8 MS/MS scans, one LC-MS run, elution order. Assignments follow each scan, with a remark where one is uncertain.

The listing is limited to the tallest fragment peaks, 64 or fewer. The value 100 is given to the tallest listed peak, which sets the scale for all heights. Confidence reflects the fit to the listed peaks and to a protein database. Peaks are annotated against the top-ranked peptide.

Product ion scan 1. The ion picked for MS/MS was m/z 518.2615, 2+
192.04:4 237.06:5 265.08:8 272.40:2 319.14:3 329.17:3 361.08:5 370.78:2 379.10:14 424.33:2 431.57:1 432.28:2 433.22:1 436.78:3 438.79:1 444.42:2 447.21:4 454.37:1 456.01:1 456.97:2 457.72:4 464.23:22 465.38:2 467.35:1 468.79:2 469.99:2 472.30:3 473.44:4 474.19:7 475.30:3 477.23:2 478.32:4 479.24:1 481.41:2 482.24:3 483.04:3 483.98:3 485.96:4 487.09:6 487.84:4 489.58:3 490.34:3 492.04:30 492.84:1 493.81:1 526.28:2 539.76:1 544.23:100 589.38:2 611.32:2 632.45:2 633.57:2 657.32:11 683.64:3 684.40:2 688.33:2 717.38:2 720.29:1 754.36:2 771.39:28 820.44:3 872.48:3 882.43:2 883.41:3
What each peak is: 319.14 = y3 +GSR, 447.21 = y4 +Q, 544.23 = y5 +P, 657.32 = y6 +L, 329.17 = y6(2+), 771.39 = y7 +N, 872.48 = y8 +T, 436.78 = y8(2+), 265.08 = b2 +YT, 379.10 = b3 +N, 492.04 = b4 +L, 361.08 = b3-H2O, 474.19 = b4-H2O, 237.06 = a2, 464.23 = a4, 492.84 = b4 M+1
Shortlist: {"YTNLPQGSR": 0.99}
Protein match: Solute carrier family 12 member 5 (Slc12a5, Q91V14)
Neutral mass: 1034.508 Da

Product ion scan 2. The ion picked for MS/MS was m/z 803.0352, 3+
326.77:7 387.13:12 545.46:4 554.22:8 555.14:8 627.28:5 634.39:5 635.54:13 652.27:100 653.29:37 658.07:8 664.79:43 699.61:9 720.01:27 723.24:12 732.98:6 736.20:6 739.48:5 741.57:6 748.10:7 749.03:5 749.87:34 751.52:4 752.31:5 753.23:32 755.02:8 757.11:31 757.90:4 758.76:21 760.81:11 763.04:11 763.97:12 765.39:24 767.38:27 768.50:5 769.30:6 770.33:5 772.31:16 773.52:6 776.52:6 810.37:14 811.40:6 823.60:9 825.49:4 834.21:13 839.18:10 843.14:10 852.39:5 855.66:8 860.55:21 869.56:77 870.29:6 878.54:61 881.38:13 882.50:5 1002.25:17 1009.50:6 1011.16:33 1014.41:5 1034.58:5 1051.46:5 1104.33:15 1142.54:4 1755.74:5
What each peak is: 387.13 = y3 +PDR, 555.14 = y5 +PA, 652.27 = y6 +P, 723.24 = y7 +A, 810.37 = y8 +S, 881.38 = y9 +A, 1009.50 = y10 +Q, 869.56 = y18(2+), 1014.41 = b9, 1142.54 = b11 +GA, 635.54 = b13(2+) +GA, 699.61 = b14(2+) +Q, 763.97 = b15(2+) +Q, 843.14 = b17(2+) +AS, 1755.74 = b18 +A, 878.54 = b18(2+), 1011.16 = b21(2+) +PPA, 634.39 = y6-H2O, 860.55 = y18-H2O(2+), 834.21 = b17-H2O(2+) or b17-NH3(2+), 1002.25 = b21-H2O(2+) or b21-NH3(2+), 653.29 = y6 M+1, 811.40 = y8 M+1, 882.50 = y9 M+1
Shortlist: {"VSHVC(cam)SQTN(deam)GAGAQQASAPPAPDR": 0.95}
Protein match: Leucine-rich repeat and fibronectin type III domain-containing protein 1 (Lrfn1, Q2WF71)
Neutral mass: 2406.084 Da

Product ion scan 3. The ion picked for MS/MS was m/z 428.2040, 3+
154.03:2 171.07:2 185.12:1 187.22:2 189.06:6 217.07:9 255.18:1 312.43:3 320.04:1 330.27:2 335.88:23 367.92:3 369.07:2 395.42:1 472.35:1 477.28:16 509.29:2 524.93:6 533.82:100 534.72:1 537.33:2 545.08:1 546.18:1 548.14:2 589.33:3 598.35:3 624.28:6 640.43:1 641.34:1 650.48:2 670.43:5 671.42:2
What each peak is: 509.29 = y4, 624.28 = y5 +D, 533.82 = y9(2+), 598.35 = y10(2+) +E, 217.07 = b2 +SE, 524.93 = y9-H2O(2+), 589.33 = y10-H2O(2+), 189.06 = a2, 477.28 = y8(2+) or b9-H2O(2+)
Shortlist: {"SELDTIDS(-h2o)QHR": 0.80, "anything else": 0.20}
Neutral mass: 1281.590 Da

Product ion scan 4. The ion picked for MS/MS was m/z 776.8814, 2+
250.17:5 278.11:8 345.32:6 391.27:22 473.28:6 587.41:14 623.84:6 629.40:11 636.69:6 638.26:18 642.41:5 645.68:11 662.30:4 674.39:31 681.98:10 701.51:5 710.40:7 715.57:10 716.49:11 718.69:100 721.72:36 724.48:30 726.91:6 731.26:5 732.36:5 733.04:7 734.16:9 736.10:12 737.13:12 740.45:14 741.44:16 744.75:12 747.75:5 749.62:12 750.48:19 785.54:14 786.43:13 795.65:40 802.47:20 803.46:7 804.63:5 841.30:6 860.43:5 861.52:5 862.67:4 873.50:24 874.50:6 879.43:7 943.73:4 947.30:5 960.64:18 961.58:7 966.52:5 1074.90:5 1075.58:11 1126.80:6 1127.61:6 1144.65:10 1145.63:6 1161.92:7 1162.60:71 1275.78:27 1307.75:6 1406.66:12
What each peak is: 345.32 = y3 +VVK, 473.28 = y5 +GA, 587.41 = y6 +N, 674.39 = y7 +S, 802.47 = y8 +Q, 873.50 = y9 +A, 960.64 = y10 +S, 1075.58 = y11 +N(deam), 1162.60 = y12 +S, 1275.78 = y13 +I, 638.26 = y13(2+), 278.11 = b2 +NY, 391.27 = b3 +I, 879.43 = b8, 966.52 = b9 +S, 1307.75 = b13, 1406.66 = b14 +V, 785.54 = y8-NH3, 1144.65 = y12-H2O, 629.40 = y13-H2O(2+), 662.30 = b6-H2O, 250.17 = a2, 803.46 = y8 M+1, 874.50 = y9 M+1, 961.58 = y10 M+1
Shortlist: {"NYISN(deam)SAQSNGAVVK": 0.55, "NYISNSAQ(deam)SNGAVVK": 0.45}
Neutral mass: 1551.748 Da

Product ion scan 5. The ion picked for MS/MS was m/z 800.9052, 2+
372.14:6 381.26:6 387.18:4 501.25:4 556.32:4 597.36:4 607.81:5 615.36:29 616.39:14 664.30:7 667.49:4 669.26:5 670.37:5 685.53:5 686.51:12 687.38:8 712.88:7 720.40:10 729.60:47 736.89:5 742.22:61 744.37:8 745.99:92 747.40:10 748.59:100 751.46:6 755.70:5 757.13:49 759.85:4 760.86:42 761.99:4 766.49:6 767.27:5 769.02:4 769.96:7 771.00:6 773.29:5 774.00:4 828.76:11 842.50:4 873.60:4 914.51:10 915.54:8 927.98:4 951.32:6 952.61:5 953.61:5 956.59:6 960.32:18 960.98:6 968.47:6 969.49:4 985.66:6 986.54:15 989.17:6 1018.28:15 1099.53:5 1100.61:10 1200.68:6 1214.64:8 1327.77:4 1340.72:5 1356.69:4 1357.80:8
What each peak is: 381.26 = y3 +HPK, 615.36 = y5 +PH, 686.51 = y6 +A, 914.51 = y8 +DL, 985.66 = y9 +A, 1100.61 = y10 +N(deam), 1214.64 = y11 +N, 1327.77 = y12 +L, 387.18 = b3 +C(cam)LL, 687.38 = b6 +NN(deam)A, 986.54 = b9 +DLA, 1357.80 = b12 +PHH, 597.36 = y5-H2O, 670.37 = b6-NH3, 1340.72 = b12-NH3
Shortlist: {"C(cam)LLNN(deam)ADLAPHHPK": 0.70, "C(cam)LLN(deam)NADLAPHHPK": 0.20}
Neutral mass: 1599.796 Da

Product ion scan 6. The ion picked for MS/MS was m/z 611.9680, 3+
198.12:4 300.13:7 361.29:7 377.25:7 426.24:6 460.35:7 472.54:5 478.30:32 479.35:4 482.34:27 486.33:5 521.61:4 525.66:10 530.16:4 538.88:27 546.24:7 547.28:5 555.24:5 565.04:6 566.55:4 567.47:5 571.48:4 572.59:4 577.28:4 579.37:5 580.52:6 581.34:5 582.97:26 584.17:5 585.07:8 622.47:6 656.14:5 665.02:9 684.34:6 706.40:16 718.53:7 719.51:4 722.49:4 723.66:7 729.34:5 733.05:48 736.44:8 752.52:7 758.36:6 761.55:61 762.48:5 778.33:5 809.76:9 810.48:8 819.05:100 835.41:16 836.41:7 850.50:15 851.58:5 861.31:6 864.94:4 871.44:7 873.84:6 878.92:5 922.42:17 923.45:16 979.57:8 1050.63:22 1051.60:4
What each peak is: 377.25 = y3 +TTR, 478.30 = y4 +T, 706.40 = y6 +DI, 835.41 = y7 +E, 482.34 = y8(2+) +K, 538.88 = y9(2+) +I, 684.34 = y11(2+) +YQ, 733.05 = y12(2+) +P, 761.55 = y13(2+) +G, 819.05 = y14(2+) +D, 198.12 = b2 +S(-h2o)Q, 758.36 = b7, 871.44 = b8 +I, 565.04 = b10(2+) +KE, 622.47 = b11(2+) +D, 729.34 = b13(2+) +IT, 460.35 = y4-H2O, 479.35 = y4 M+1, 836.41 = y7 M+1
Shortlist: {"S(-h2o)QDGPYQIKEDITTTR": 0.75, "SQD(-h2o)GPYQIKEDITTTR": 0.10, "anything else": 0.15}
Neutral mass: 1832.882 Da

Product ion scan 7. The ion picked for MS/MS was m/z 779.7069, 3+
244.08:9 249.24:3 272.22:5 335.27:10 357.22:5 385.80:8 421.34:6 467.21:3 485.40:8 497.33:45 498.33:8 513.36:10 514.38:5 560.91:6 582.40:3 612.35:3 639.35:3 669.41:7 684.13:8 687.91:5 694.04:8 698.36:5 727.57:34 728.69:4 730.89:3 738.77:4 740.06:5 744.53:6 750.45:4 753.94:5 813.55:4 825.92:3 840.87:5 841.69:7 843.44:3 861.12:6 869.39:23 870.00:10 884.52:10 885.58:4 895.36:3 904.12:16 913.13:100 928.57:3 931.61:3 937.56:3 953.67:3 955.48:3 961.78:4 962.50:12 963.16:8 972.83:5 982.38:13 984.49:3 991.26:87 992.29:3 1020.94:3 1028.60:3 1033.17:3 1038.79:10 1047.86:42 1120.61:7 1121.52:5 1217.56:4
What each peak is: 272.22 = y2 +PR, 497.33 = y4 +PK, 249.24 = y4(2+), 612.35 = y5 +D, 669.41 = y6 +G, 335.27 = y6(2+), 385.80 = y7(2+) +T, 421.34 = y8(2+) +A, 1120.61 = y10 +C(triox)Q, 684.13 = y12(2+) +FV, 727.57 = y13(2+) +S, 869.39 = y17(2+), 913.13 = y18(2+) +S, 962.50 = y19(2+) +V, 991.26 = y20(2+) +G, 1047.86 = y21(2+) +I, 244.08 = b2 +DQ, 357.22 = b3 +I, 513.36 = b5 +GV, 813.55 = b9, 884.52 = b10 +A, 904.12 = y18-H2O(2+), 1038.79 = y21-H2O(2+), 582.40 = b6-H2O, 639.35 = b7-H2O, 825.92 = b17-H2O(2+), 982.38 = y20-H2O(2+) or y20-NH3(2+), 498.33 = y4 M+1, 885.58 = b10 M+1, 1121.52 = y10 M+1
Shortlist: {"DQIGVSGGVASFVC(triox)QATGDPKPR": 0.90}
Neutral mass: 2336.099 Da

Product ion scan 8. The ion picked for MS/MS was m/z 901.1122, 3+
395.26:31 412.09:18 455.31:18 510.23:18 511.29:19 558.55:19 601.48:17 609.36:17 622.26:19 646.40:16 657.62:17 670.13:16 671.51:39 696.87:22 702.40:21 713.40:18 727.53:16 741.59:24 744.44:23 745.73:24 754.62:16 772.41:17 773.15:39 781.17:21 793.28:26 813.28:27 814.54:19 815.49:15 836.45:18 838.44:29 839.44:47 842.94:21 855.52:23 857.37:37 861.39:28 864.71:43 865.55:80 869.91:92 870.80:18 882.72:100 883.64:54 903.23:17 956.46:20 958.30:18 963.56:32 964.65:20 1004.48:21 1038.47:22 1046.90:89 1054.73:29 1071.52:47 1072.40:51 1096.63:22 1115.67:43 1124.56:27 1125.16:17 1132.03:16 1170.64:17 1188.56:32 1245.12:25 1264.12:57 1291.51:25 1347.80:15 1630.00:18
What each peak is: 395.26 = y3 +GYR, 510.23 = y4 +D, 609.36 = y5 +V, 772.41 = y6 +Y, 958.30 = y8 +AN(deam), 1072.40 = y9 +N, 869.91 = y15(2+), 1124.56 = y20(2+), 1188.56 = y21(2+) +Q, 1245.12 = y22(2+) +L, 793.28 = b7, 963.56 = b9 +GI, 1630.00 = b15, 1046.90 = b19(2+), 1096.63 = b20(2+) +V, 1264.12 = b23(2+) +DGY, 646.40 = b6-H2O, 956.46 = b18-H2O(2+), 964.65 = b9 M+1
Shortlist: {"VILQPLEGIMGSDYINAN(deam)YVDGYR": 0.55, "VILQPLEGIMGSDYIN(deam)ANYVDGYR": 0.30, "anything else": 0.15}
Neutral mass: 2700.315 Da

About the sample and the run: The study covers Mus musculus and Rattus norvegicus. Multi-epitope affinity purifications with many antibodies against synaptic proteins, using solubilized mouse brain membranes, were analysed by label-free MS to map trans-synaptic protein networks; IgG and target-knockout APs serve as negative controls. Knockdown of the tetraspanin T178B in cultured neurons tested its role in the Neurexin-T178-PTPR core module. Experimental condition: material: brain membrane fraction; treatment: affinity purification with anti-PTPRS; method: Orbitrap Elite, CID top10. Protein digestion was performed with trypsin. Note that fragmentation was by CID. Fragment tolerance: 0.5 m/z.